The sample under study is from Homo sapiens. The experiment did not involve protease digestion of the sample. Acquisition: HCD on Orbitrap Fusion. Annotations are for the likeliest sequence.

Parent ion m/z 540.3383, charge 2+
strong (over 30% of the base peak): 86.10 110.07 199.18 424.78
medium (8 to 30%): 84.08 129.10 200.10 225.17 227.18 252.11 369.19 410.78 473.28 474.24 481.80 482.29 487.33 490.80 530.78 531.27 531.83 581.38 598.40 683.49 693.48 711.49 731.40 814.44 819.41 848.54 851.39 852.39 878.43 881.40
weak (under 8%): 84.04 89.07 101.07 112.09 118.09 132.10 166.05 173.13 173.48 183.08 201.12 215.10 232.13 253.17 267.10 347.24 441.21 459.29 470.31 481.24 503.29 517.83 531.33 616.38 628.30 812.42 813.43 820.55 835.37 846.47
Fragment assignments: 84.08 (imm. K-NH3) | 86.10 (imm. L/I) | 110.07 (imm. H) | 112.09 (imm. R-NH3) | 118.09 (y1) | 173.13 (int LS-CO) | 199.18 (int LL-CO) | 201.12 (int LS) | 215.10 (y2-NH3) | 227.18 (int LL) | 232.13 (y2) | 252.11 (int HN) | 253.17 (b2-NH3) | 347.24 (b6-H2O++) | 369.19 (y3) | 424.78 (b7++) | 470.31 (b4) | 473.28 (b8-NH3++) | 481.80 (b8++) | 531.33 (precursor-H2O++) | 531.83 (precursor-NH3++) | 581.38 (b5-NH3) | 598.40 (b5) | 683.49 (a6) | 693.48 (b6-H2O) | 711.49 (b6) | 820.55 (a7) | 848.54 (b7)
Putative IDs:
  RLLSKIHNV (near certain, 99%)
Modified residues: none
Theoretical neutral mass: 1078.6611 Da
Precursor error: +0.9 ppm
Explained intensity: 57%
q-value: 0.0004
Organism: Homo sapiens
Measured neutral mass: 1078.662 Da